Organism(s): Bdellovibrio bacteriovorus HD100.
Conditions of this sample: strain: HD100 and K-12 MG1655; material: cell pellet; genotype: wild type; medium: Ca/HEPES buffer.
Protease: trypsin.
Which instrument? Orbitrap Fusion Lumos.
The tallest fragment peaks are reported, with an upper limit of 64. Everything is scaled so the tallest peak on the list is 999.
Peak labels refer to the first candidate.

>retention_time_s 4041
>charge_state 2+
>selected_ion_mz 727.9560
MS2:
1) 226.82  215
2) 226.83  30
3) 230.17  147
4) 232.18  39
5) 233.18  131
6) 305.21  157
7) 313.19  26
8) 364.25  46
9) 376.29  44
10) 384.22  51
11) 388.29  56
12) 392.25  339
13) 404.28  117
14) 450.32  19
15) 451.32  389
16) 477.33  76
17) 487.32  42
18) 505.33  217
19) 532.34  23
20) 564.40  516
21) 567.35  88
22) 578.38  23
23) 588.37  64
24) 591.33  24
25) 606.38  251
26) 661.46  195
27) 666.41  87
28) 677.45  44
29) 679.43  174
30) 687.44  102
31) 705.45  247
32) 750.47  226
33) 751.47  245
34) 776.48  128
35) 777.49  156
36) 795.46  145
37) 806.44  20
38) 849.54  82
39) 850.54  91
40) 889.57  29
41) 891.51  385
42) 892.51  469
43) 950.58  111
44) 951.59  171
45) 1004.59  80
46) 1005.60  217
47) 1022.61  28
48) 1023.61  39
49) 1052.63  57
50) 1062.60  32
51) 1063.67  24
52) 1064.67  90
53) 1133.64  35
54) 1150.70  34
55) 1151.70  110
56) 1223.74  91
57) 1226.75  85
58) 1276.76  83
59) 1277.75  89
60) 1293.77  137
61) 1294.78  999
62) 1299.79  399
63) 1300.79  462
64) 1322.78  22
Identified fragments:
tag ion	305.21
a1	364.25
b1	392.25
y1	451.32
a2	477.33
b2-H2O	487.32
b2	505.33
y7²⁺	532.34
y2	564.40
a3	578.38
b3-H2O	588.37
b3	606.38
a4	677.45
y3	679.43
b4-H2O	687.44
b4	705.45
y4	750.47
b5	776.48
y5	849.54
b6	891.51
y6	950.58
b7	1004.59
y7	1063.67
Top hit: (tmtpro)-SITVADLK(tmtpro)
Confidence in the match: high
Calculated mass: 1453.9001 Da
Share of listed intensity explained: 40%
Protein: Phosphate-binding protein (pstS, Q6MMH3)
Taxon: Bdellovibrio bacteriovorus
Measured neutral mass: 1453.897 Da
Residues the ladder does not order: none